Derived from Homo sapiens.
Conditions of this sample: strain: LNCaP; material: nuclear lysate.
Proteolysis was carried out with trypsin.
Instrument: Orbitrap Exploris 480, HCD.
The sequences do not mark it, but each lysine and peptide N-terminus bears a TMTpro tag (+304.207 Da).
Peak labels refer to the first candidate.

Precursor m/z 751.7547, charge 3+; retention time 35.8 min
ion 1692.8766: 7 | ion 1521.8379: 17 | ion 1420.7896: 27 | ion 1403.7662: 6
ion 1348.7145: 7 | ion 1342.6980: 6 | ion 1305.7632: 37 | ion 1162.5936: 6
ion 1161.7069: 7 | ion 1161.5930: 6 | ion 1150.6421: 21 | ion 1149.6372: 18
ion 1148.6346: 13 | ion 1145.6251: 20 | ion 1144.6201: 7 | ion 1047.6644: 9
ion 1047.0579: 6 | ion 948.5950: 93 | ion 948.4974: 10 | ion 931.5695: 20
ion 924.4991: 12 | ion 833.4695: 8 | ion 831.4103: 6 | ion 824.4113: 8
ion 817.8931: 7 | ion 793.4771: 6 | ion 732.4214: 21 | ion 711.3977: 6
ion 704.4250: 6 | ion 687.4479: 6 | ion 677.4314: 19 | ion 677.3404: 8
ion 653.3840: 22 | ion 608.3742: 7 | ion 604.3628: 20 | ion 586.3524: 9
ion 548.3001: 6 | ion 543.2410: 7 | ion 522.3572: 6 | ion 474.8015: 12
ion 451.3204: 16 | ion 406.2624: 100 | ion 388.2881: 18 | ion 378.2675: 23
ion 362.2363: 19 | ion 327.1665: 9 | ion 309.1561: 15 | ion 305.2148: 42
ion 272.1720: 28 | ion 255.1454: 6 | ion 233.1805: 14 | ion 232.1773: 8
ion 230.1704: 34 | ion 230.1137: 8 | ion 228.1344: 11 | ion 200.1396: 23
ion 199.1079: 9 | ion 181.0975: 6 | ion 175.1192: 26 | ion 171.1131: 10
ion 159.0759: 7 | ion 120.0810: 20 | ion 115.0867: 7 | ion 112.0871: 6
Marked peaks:
112.0871,imm(R-NH3)
120.0810,imm(F)
171.1131,PT-CO internal
175.1192,y1+
181.0975,PT-H2O internal
199.1079,PT internal
230.1137,TQ internal
255.1454,y2-NH3+
272.1720,y2+
305.2148,intact tag
309.1561,PTQ-H2O internal
327.1665,PTQ internal
378.2675,a1+
406.2624,b1+
474.8015,y5++
543.2410,PTQTN(+0.98) internal
586.3524,b3-H2O+
604.3628,b3+
653.3840,y9++
677.4314,PFK internal
687.4479,y3-NH3+
704.4250,a4+
732.4214,b4+
833.4695,b5+
924.4991,y14++
931.5695,y5-NH3+
948.4974,b6+
948.5950,y5+
1047.6644,y6+
1161.7069,y7+
1305.7632,y9+
1403.7662,y10-NH3+
1420.7896,y10+
1521.8379,y11+
Likeliest peptide: TPTQTN(+0.98)GSNVPFKPR
ID confidence: 99%
Molecular formula: C87[13C]14H163N23[15N]4O30
Monoisotopic mass: 2252.2410 Da
Precursor error: +0.6 ppm
Share of listed intensity explained: 67%
Backbone bonds with an ion: 10 of 14
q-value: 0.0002
Protein match: General transcription factor II-I (GTF2I, P78347)
Neutral mass: 2252.242 Da
Residues whose order the peaks leave open: P2-T3, G7-S8, P11-K13